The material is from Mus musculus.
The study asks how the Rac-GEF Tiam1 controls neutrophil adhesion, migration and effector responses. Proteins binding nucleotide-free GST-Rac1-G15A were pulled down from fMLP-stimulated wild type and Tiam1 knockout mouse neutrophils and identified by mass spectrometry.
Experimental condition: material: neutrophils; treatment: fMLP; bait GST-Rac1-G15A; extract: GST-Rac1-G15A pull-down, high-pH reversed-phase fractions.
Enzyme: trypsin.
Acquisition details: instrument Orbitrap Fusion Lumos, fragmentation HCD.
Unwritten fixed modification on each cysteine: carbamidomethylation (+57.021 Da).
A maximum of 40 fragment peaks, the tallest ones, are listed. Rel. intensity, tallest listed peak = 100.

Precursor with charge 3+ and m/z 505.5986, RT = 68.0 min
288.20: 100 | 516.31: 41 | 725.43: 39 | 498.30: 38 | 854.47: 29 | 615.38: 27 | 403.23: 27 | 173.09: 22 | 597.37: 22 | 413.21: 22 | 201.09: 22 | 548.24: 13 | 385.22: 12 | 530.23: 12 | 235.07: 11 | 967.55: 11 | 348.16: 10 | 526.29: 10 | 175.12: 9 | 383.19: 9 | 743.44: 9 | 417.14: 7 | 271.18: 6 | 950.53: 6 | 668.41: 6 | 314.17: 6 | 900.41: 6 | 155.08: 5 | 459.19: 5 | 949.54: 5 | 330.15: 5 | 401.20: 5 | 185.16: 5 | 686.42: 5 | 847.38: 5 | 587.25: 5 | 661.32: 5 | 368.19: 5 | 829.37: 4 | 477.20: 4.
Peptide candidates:
1. AEISM(ox)LEGAVLD(-h2o)IR, probability 0.80
2. AEISM(ox)LE(-h2o)GAVLDIR, probability 0.05
Source protein: Glutathione S-transferase class-mu 26 kDa isozyme (P08515) | Precursor neutral mass: 1513.774 Da
Peak annotations (best match): [(173.09, "a2"), (175.12, "y1"), (201.09, "b2"), (235.07, "internal SM(ox)"), (271.18, "y2-NH3"), (288.20, "y2"), (314.17, "b3"), (330.15, "internal ISM(ox)-H2O"), (348.16, "internal ISM(ox)"), (368.19, "y3-NH3"), (383.19, "b4-H2O"), (385.22, "y3"), (401.20, "b4"), (477.20, "internal EISM(ox)"), (498.30, "y4"), (530.23, "b5-H2O"), (548.24, "b5"), (597.37, "y5"), (661.32, "b6"), (668.41, "y6"), (725.43, "y7"), (829.37, "b8-H2O"), (847.38, "b8"), (854.47, "y8"), (900.41, "b9-H2O"), (949.54, "y9-H2O"), (950.53, "y9-NH3"), (967.55, "y9")]